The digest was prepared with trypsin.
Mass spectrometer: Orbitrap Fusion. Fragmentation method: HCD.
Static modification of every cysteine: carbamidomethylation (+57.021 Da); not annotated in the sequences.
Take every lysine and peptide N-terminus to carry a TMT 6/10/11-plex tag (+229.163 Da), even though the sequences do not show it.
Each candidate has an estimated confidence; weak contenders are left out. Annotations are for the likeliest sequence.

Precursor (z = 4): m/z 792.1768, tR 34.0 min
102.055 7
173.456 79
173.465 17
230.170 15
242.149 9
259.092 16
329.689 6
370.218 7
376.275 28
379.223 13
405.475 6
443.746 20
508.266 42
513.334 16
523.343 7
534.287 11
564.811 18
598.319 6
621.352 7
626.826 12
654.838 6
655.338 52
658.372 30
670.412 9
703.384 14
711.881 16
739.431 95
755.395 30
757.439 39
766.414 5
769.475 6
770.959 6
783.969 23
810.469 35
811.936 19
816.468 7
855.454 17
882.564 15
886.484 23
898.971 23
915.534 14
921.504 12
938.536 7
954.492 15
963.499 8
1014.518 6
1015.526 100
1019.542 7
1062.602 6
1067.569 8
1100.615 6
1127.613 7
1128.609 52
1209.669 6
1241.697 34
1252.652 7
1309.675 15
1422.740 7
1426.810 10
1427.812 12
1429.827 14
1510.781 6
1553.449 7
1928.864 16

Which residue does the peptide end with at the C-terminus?
K, that is, lysine.

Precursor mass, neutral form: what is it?
3164.678 Da, found by subtracting 1.00728 from the m/z and multiplying the difference by 4.

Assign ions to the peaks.
376.275 is y1 +K | 513.334 is y2 +H | 739.431 is y4 +PE | 370.218 is y4^2+ | 810.469 is y5 +A | 1067.569 is y7 +EQ | 534.287 is y7^2+ | 598.319 is y8^2+ +Q | 1252.652 is y9 +G | 626.826 is y9^2+ | 1309.675 is y10 +G | 655.338 is y10^2+ | 711.881 is y11^2+ +L | 755.395 is y12^2+ +S | 811.936 is y13^2+ +L | 855.454 is y14^2+ +S | 898.971 is y15^2+ +S | 1019.542 is y17^2+ +LQ | 658.372 is b4 | 757.439 is b5 +V | 886.484 is b6 +E | 1015.526 is b7 +E | 1128.609 is b8 +L | 1241.697 is b9 +L | 921.504 is y6-NH3 | 954.492 is y16-NH3^2+ | 1100.615 is a8 | 242.149 is int LQ | 259.092 is int EE | 102.055 is imm(E) | 230.170 is cleaved tag

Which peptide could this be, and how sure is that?
LSNNVEELLQSSLSLGGQEQAPEHK
Probability correct: 99%

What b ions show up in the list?
b4, b5, b6, b7, b8 and b9.

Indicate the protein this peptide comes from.
Acrosin-binding protein (ACRBP, Q8NEB7), residues 172 to 196.

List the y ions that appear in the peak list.
y1, y2, y4, y5, y7, y8, y9, y10, y11, y12, y13, y14, y15 and y17.

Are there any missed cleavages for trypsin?
Count: 0.